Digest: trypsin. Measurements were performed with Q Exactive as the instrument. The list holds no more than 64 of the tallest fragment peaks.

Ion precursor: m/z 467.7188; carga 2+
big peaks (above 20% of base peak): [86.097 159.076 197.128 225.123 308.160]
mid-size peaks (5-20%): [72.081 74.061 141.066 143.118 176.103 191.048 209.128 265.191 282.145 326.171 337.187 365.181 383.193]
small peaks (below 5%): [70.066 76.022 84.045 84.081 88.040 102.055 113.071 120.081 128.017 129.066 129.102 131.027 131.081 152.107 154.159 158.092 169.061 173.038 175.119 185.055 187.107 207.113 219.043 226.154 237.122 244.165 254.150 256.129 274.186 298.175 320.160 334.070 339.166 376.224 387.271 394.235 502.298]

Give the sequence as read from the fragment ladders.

The 2+ precursor at m/z 467.7188 corresponds to a neutral mass of 933.423 Da.

Reading the y ions from the C-terminus, with water plus a proton (19.018) as the start:
y1 175.119: +156.101 = R
y2 274.186: +99.067 = V
y3 387.271: +113.085 = L/I
y4 502.298: +115.027 = D
Subtract the last y ion from the whole peptide (MH+): 432.13 = residues not identified by this step

b fragments, read from the N-terminus, starting with one proton (1.007):
b2 219.043: +218.036 = possibly C + D (order not shown)
b3 334.070: +115.027 = D

Between the cleavages of b 334.070 and y 502.298, by the precursor mass: 99.07 = V

Result: {218.036}DVDLVR, incomplete where a mass is shown. Read L as L or I.

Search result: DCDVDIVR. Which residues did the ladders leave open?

Gap 218.036 -> DC (218.036)
The peptide's calculated mass is 933.423 Da.

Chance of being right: 0.99
Matched peaks: 86.097 (immonium L/I); 191.048 (a2); 72.081 (immonium V); 219.043 (b2); 88.040 (a1); 175.119 (y1); 334.070 (b3); 387.271 (y3); 502.298 (y4); 274.186 (y2); 158.092 (y1-NH3)